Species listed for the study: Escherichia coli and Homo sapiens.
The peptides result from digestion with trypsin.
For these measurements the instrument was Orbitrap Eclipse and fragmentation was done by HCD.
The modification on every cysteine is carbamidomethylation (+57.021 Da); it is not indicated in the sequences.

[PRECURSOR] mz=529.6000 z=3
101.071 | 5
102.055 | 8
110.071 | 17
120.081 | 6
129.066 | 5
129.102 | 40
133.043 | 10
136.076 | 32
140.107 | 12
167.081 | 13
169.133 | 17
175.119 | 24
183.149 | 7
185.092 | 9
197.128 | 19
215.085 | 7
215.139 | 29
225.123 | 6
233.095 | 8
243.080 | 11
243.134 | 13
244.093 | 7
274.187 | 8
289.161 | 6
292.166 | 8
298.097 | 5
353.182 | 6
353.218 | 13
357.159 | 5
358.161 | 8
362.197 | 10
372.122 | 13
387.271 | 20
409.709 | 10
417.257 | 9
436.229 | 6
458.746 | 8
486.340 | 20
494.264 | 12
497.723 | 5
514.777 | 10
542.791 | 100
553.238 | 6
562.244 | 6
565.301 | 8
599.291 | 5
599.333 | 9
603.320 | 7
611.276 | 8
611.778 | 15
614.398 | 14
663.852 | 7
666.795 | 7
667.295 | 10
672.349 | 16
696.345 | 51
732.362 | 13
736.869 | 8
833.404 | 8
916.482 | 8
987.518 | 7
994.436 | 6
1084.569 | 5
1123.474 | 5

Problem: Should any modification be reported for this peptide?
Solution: Yes, list propionylation on K7.

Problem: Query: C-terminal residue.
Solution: Arginine, written R.

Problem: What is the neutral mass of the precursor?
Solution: Multiplying (m/z − 1.00728) by 3 gives a neutral mass of 1585.778 Da.

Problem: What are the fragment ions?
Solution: [(175.119, "y1"), (289.161, "y2"), (417.257, "y3"), (603.320, "y5"), (732.362, "y6"), (916.482, "y7"), (458.746, "y7 2+"), (987.518, "y8"), (494.264, "y8 2+"), (1084.569, "y9"), (542.791, "y9 2+"), (599.333, "y10 2+"), (663.852, "y11 2+"), (243.080, "b2-H2O"), (372.122, "b3-H2O"), (102.055, "a1"), (233.095, "a2"), (353.218, "PAK[Propionyl] internal")]

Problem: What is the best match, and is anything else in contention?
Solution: EMELPAK[Propionyl]EADKNR
Match confidence: fairly confident, 90%

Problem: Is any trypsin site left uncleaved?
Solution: The peptide has 1, after K11.

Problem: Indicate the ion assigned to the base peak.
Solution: The ion at m/z 542.791 is y9 2+, corresponding to the last 9 residues (PAKEADKNR), charge 2+.

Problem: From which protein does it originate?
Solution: Plectin (PLEC, Q15149, Homo sapiens), residues 463 to 475.